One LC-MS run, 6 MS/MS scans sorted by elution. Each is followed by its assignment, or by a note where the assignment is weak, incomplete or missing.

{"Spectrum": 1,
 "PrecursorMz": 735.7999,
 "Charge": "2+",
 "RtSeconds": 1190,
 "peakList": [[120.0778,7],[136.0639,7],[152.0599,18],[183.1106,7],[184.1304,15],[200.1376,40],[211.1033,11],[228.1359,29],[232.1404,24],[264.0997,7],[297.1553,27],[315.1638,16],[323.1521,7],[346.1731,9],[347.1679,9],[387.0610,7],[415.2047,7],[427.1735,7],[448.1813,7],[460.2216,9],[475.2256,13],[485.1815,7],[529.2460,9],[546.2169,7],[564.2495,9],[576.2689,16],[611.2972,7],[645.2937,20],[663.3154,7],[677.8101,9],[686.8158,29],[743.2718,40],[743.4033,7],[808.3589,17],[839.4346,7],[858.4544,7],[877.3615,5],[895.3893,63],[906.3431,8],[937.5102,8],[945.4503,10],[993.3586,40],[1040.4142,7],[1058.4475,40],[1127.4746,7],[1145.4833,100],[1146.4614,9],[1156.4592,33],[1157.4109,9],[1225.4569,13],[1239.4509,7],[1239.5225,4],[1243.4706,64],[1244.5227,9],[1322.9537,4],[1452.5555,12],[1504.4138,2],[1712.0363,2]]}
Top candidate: NLSYSYS[Phospho]TGADGR
Match confidence: 95%
Explained peaks:
200.1376: a2
211.1033: b2-NH3
228.1359: b2
232.1404: y2
297.1553: b3-H2O
315.1638: b3
323.1521: y7-H3PO4++
347.1679: y3
448.1813: y9-H3PO4++
460.2216: b4-H2O
475.2256: y5
576.2689: y6
645.2937: y7-H3PO4
686.8158: precursor-H3PO4++
743.2718: y7
808.3589: y8-H3PO4
895.3893: y9-H3PO4
906.3431: y8
993.3586: y9
1058.4475: y10-H3PO4
1145.4833: y11-H3PO4
1156.4592: y10
1225.4569: y11-H2O
1239.4509: b11
1243.4706: y11

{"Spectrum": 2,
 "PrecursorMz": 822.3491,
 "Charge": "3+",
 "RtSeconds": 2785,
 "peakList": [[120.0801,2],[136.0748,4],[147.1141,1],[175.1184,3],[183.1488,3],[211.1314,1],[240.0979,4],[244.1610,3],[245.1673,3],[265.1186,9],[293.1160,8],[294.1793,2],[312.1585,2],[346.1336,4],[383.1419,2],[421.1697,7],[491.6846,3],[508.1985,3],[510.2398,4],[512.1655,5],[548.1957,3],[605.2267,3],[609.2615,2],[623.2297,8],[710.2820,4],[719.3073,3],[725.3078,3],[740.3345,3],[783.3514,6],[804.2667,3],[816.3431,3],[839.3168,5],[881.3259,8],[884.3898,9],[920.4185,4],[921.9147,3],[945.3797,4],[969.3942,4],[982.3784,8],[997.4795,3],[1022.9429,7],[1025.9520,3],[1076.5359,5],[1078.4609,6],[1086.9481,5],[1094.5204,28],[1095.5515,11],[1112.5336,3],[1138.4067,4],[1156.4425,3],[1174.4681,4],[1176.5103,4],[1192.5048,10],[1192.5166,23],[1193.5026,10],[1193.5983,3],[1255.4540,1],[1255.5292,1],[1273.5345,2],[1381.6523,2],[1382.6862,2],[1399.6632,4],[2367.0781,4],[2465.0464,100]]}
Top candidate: YEQSDSEFSTVPLTSSNS[Phospho]NHR
Match confidence: 65%
Runners-up: YEQSDSEFSTVPLTSS[Phospho]NSNHR (20%); YEQSDSEFSTVPLTS[Phospho]SNSNHR (15%)
Explained peaks (best match):
120.0801: F immonium
136.0748: Y immonium
175.1184: y1
265.1186: a2
293.1160: b2
421.1697: b3
491.6846: y8++
508.1985: b4
605.2267: b5-H2O
609.2615: y5-H3PO4
623.2297: b5
710.2820: b6
740.3345: y13++
783.3514: y7-H3PO4
816.3431: precursor-H2O+++
839.3168: b7
881.3259: y7
884.3898: y8-H3PO4
921.9147: y16++
982.3784: y8
997.4795: y9-H3PO4
1022.9429: y18++
1078.4609: y9-NH3
1086.9481: y19++
1094.5204: y10-H3PO4
1156.4425: b10-H2O
1174.4681: b10
1192.5048: y10
1193.5026: y10 isotope
1193.5983: y11-H3PO4
1255.5292: b11-H2O
1273.5345: b11
1381.6523: y13-H3PO4
2465.0464: precursor

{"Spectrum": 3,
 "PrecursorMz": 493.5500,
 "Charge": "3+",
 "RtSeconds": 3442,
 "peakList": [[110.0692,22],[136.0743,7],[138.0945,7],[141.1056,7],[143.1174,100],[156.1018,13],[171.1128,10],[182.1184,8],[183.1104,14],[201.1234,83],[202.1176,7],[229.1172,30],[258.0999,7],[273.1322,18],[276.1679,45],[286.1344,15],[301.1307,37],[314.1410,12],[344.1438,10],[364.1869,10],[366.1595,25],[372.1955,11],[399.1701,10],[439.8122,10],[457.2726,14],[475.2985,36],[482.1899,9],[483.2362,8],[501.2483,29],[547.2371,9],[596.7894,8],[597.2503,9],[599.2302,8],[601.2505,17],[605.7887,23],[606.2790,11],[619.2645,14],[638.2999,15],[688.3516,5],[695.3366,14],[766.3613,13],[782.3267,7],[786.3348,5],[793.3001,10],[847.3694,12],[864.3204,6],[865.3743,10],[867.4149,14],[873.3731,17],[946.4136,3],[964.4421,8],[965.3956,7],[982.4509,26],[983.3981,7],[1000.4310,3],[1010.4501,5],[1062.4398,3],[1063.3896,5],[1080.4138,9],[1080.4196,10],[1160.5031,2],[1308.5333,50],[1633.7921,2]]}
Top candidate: GLDIDTAGHHYT[Phospho]V
Match confidence: 99%
Explained peaks:
110.0692: H immonium
136.0743: Y immonium
143.1174: a2
171.1128: b2
201.1234: y2-H3PO4
229.1172: LD internal
273.1322: HY-CO internal
286.1344: b3
301.1307: HY internal
344.1438: DID internal
364.1869: y3-H3PO4
501.2483: y4-H3PO4
597.2503: y10++
599.2302: y4
605.7887: y11-H3PO4++
638.2999: y5-H3PO4
695.3366: y6-H3PO4
766.3613: y7-H3PO4
793.3001: y6
864.3204: y7
867.4149: y8-H3PO4
965.3956: y8
982.4509: y9-H3PO4
1062.4398: y9-H2O
1080.4138: y9
1308.5333: y11

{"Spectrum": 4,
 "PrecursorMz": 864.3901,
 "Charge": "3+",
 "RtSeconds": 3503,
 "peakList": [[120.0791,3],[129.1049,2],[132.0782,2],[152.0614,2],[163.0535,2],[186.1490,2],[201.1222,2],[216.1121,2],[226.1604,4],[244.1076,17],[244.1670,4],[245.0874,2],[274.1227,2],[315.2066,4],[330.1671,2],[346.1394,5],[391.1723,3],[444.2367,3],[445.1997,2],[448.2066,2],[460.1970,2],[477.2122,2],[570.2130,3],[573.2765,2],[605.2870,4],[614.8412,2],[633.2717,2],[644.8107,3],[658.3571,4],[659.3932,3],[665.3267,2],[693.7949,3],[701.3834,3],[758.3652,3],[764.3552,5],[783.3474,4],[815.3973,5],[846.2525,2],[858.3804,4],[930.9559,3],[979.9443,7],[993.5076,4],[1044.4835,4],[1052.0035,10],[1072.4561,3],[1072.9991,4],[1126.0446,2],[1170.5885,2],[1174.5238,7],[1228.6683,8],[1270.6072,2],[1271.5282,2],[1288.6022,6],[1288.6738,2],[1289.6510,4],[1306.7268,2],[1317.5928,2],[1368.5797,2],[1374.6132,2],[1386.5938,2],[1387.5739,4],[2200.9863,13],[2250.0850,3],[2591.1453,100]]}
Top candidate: GWFGGGATDEVKPES[Phospho]PHSVEEAPK
Match confidence: 90%
Explained peaks:
120.0791: F immonium
129.1049: y1-H2O
216.1121: a2
244.1076: b2
244.1670: y2
315.2066: y3
391.1723: b3
444.2367: y4
445.1997: TDEV internal
448.2066: b4
573.2765: y5
605.2870: a7
633.2717: b7
644.8107: y12-H3PO4++
693.7949: y12++
758.3652: y14-H3PO4++
783.3474: y22+++
858.3804: precursor-H2O+++
930.9559: y17-H3PO4++
979.9443: y17++
993.5076: y9
1052.0035: y21-H3PO4++
1072.4561: y20++
1174.5238: b22++
1271.5282: y11-H2O
1288.6022: y12-H3PO4
1368.5797: y12-H2O
1386.5938: y12
2200.9863: y21
2250.0850: b22-H3PO4
2591.1453: precursor

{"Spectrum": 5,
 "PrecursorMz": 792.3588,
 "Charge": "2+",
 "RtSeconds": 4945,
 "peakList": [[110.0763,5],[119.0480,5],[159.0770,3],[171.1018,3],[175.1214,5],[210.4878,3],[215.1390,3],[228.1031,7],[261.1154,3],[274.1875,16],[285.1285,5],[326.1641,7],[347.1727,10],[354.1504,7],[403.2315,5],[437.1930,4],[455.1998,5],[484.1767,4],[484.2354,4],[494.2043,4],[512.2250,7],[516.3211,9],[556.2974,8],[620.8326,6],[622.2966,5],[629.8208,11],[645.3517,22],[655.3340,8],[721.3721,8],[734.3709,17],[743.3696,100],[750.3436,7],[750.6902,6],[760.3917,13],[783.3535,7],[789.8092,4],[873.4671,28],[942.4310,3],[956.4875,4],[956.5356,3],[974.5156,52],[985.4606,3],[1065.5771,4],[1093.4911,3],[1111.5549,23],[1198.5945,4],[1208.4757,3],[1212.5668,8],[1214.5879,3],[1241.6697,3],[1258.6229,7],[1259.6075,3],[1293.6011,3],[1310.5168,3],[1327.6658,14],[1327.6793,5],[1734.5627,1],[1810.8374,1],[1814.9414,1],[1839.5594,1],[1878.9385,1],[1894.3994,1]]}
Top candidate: SAS[Phospho]FHTLDELEVR
Match confidence: 95%
Explained peaks:
159.0770: b2
175.1214: y1
215.1390: TL internal
228.1031: b3-H3PO4
274.1875: y2
403.2315: y3
512.2250: b5-H3PO4
516.3211: y4
556.2974: y9++
620.8326: y10-H2O++
629.8208: y10++
645.3517: y5
743.3696: precursor-H3PO4++
760.3917: y6
783.3535: precursor-H2O++
873.4671: y7
956.4875: y8-H2O
974.5156: y8
1111.5549: y9
1212.5668: b11-H3PO4
1258.6229: y10
1259.6075: y10 isotope
1310.5168: b11
1327.6658: y11-H3PO4

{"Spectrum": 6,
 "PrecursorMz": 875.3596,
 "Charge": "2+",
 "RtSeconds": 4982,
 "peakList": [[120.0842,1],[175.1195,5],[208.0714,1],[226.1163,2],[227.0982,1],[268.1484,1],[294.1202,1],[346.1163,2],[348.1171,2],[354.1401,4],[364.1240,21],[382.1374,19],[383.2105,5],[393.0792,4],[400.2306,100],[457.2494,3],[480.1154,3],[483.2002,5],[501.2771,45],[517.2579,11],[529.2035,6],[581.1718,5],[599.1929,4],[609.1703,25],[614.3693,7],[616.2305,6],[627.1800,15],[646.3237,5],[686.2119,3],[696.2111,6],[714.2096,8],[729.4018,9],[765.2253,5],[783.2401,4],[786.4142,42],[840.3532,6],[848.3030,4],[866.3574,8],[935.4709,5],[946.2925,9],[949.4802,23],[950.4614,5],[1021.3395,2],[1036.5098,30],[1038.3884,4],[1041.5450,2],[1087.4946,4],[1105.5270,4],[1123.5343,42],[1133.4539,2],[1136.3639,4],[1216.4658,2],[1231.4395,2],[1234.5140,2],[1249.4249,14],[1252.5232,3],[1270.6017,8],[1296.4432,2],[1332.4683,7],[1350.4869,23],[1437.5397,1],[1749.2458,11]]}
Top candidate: [Gln->pyro-Glu]-QNS[Phospho]SFSSYGDLTPQR
Match confidence: 90%
Runners-up: [Gln->pyro-Glu]-QNSS[Phospho]FSSYGDLTPQR (10%)
Explained peaks (best match):
175.1195: y1
208.0714: b2-H2O
226.1163: PQ internal
382.1374: b4-H3PO4
383.2105: y3-NH3
393.0792: b3
400.2306: y3
480.1154: b4
501.2771: y4
529.2035: b5-H3PO4
599.1929: a5
609.1703: b5-H2O
614.3693: y5
616.2305: b6-H3PO4
627.1800: b5
686.2119: a6
696.2111: b6-H2O
714.2096: b6
729.4018: y6
783.2401: b7-H2O
786.4142: y7
866.3574: precursor-H2O++
946.2925: b8-H2O
949.4802: y8
1021.3395: b9
1036.5098: y9
1038.3884: b10-H3PO4
1105.5270: y10-H2O
1123.5343: y10
1136.3639: b10
1231.4395: b11-H2O
1249.4249: b11
1252.5232: b12-H3PO4
1270.6017: y11
1332.4683: b12-H2O
1350.4869: b12

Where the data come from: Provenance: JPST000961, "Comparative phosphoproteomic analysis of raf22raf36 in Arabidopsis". The material is from Arabidopsis thaliana. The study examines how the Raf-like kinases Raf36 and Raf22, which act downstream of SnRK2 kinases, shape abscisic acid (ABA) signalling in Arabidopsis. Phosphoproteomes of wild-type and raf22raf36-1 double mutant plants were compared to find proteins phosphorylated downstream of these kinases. Cleavage enzyme: trypsin. Spectra were acquired on TripleTOF 5600.